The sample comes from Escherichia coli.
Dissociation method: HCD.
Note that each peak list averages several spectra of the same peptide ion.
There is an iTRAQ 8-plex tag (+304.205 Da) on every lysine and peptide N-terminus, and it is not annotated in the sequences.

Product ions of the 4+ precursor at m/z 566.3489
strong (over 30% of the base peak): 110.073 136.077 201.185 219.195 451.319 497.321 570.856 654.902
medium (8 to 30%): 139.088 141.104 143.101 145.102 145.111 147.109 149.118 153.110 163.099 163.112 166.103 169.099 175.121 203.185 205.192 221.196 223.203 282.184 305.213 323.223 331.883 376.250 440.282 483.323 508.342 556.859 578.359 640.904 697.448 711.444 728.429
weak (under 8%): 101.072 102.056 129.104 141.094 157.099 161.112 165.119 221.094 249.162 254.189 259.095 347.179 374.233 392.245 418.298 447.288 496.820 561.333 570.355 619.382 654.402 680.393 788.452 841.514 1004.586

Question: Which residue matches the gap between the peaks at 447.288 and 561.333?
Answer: For a gap of 114.045, the match is asparagine (N), with residue mass 114.043.

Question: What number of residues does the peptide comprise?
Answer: The peptide is 13 residues long.

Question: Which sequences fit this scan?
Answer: AANKFPAIIYGGK
Est. probability: 99%

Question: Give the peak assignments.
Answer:
- 136.077: immonium Y
- 654.902: b7^2+
- 570.856: b5^2+
- 497.321: b4^2+
- 451.319: y1
- 728.429: y4
- 305.213: whole tag
- 711.444: b8^2+
- 508.342: y2
- 376.250: b1
- 282.184: int PAI
- 447.288: b2
- 561.333: b3
- 619.382: b6^2+
- 841.514: y5